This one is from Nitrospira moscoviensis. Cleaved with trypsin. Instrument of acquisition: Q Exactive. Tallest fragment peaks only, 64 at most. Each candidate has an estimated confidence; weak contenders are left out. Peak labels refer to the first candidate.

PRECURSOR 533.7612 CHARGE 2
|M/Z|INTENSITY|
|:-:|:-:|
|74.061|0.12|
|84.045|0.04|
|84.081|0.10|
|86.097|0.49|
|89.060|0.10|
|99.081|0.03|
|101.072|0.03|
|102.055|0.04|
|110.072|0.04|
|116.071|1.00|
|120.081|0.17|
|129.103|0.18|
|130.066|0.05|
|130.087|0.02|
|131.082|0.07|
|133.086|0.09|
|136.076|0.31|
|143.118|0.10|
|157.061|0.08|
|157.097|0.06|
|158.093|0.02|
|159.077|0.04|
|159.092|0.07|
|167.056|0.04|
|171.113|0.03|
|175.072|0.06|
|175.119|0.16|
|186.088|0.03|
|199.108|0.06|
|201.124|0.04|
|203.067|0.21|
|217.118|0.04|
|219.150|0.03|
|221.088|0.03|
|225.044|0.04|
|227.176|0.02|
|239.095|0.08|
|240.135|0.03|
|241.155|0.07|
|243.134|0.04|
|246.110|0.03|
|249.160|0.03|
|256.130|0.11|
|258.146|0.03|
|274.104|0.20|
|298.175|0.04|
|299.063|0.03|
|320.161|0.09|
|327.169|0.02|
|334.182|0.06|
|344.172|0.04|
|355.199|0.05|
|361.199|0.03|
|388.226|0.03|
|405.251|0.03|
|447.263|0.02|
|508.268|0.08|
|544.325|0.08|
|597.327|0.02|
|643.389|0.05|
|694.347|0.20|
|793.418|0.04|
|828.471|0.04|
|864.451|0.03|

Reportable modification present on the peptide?
No modifications to list.

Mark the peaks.
- imm(F), 120.081
- y1-NH3, 158.093
- imm(W), 159.092
- a2, 175.072
- y1, 175.119
- b2, 203.067
- a3, 246.110
- b3, 274.104
- y2-NH3, 344.172
- y2, 361.199
- y3, 508.268
- y4, 694.347
- y5, 793.418
- y6, 864.451

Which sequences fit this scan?
SDAVWFWR
Probability correct: 0.99

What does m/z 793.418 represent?
The peak at m/z 793.418 is y5: the last 5 residues (VWFWR), charge 1+.

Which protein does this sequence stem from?
Putative Cytochrome c (NITMOv2_0731, A0A0K2G980), residues 105 to 112.

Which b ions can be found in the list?
b2 and b3.